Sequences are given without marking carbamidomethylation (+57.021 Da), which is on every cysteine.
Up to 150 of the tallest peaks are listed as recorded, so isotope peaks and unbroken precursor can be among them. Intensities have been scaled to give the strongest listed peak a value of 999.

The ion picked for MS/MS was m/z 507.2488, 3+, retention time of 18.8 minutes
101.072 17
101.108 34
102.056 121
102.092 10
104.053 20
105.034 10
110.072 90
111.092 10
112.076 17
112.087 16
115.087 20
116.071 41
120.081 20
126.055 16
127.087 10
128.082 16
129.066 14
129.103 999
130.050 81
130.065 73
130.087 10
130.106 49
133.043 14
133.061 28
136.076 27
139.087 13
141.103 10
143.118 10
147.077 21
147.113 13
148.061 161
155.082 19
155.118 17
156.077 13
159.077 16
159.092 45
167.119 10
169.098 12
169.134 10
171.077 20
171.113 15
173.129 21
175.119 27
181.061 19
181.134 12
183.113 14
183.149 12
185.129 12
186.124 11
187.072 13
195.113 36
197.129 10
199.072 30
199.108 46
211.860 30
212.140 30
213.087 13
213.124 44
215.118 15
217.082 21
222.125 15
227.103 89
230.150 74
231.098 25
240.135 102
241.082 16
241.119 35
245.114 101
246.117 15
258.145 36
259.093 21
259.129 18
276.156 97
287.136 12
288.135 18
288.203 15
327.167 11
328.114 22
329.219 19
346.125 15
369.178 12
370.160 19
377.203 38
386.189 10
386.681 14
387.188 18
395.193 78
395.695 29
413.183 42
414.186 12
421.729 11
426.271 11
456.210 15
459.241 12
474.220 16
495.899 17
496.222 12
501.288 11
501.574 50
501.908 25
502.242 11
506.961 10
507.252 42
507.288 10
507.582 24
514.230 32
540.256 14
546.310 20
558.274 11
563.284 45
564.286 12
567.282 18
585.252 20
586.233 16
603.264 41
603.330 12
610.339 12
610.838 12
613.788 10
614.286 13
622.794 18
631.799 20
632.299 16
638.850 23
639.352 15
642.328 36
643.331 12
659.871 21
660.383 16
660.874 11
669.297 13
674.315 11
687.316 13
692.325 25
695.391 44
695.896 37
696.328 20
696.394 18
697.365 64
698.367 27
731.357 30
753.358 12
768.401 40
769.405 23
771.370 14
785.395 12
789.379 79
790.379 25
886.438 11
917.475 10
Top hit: KEESEKPEWTKE
Confidence: 99%
Monoisotopic mass: 1518.7202 Da; Mass error: +2.9 ppm; Share of listed intensity explained: 38%; Bonds covered: 11 of 11; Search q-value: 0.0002; Residues whose order the peaks leave open: none
Fragment assignments: 101.108 a1+ | 102.056 immonium E | 130.050 y1-H2O+ | 148.061 y1+ | 159.092 immonium W | 230.150 a2+ | 240.135 b2-H2O+ | 241.119 b2-NH3+ | 258.145 b2+ | 259.129 y2-NH3+ | 276.156 y2+ | 328.114 internal-EES-H2O | 346.125 internal-EES | 369.178 b3-H2O+ | 370.160 b3-NH3+ | 377.203 y3+ | 386.189 y6-H2O++ | 386.681 y6-NH3++ | 387.188 b3+ | 395.193 y6++ | 395.695 y6++ 13C | 413.183 internal-PEW | 414.186 internal-PEW 13C | 456.210 b4-H2O+ | 459.241 y7++ | 474.220 b4+ | 501.574 precursor-NH3+++ | 501.908 precursor-NH3+++ 13C | 502.242 precursor-NH3+++ 13C2 | 507.252 precursor+++ | 507.582 precursor+++ 13C | 514.230 internal-PEWT | 558.274 y9-H2O++ | 563.284 y4+ | 564.286 y4+ 13C | 567.282 y9++ | 585.252 b5-H2O+ | 586.233 b5-NH3+ | 603.264 b5+ | 613.788 b10-H2O++ | 614.286 b10-NH3++ | 622.794 b10++ | 631.799 y10++ | 632.299 y10++ 13C | 642.328 internal-PEWTK | 643.331 internal-PEWTK 13C | 674.315 y5-H2O+ | 687.316 y11-H2O++ | 692.325 y5+ | 696.328 y11++ | 731.357 b6+ | 771.370 y6-H2O+ | 789.379 y6+ | 790.379 y6+ 13C | 917.475 y7+

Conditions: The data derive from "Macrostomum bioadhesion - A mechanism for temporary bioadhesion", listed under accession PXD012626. Derived from Macrostomum lignano. Sample details: strain: DV1; material: tail tissue; extract: deglycosylated. The enzyme used for digestion was Lys-N. The measurements used Q Exactive as the mass spectrometer and HCD for fragmentation.